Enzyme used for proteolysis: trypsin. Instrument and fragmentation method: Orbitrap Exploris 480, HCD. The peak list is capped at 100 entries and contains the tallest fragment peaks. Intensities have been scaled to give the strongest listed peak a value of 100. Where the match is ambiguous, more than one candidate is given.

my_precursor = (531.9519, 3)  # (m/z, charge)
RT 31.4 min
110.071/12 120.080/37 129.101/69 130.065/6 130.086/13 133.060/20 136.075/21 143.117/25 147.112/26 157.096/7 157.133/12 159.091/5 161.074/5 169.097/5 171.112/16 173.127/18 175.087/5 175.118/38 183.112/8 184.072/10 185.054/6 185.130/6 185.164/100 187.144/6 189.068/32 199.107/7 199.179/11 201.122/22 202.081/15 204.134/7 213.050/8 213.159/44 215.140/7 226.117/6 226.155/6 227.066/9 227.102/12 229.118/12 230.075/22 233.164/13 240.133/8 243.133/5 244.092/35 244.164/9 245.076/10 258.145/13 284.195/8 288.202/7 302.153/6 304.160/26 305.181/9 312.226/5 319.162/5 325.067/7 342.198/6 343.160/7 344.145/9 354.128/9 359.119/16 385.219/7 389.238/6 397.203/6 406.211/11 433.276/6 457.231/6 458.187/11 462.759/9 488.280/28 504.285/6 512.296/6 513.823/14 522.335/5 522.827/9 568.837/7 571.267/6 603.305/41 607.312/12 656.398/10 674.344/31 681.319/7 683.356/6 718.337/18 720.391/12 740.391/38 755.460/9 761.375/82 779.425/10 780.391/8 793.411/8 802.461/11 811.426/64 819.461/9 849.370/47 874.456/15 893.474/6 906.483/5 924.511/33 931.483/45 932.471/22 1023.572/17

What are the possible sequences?
NDEVIVIAGSYKGTK (confidence 99%)

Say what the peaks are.
129.101: y1-H2O
130.086: y1-NH3
136.075: imm Y
147.112: y1
202.081: a2
213.050: b2-NH3
230.075: b2
284.195: int(VIA)
305.181: y3
312.226: int(VIV)
342.198: int(EVI)
344.145: int(DEV)
359.119: b3
406.211: y8²⁺
433.276: y4
457.231: int(DEVI)
458.187: b4
462.759: y9²⁺
512.296: y10²⁺
568.837: y11²⁺
571.267: b5
740.391: y7
793.411: y8-H2O
811.426: y8
893.474: b9-H2O
924.511: y9
1023.572: y10

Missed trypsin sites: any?
1, on the C-terminal side of K12.

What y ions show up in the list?
y1, y3, y4, y7, y8, y9, y10 and y11.

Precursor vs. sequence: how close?
With a calculated m/z of 531.9543, the error comes to -4.5 ppm.

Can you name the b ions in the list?
b2, b3, b4 and b5.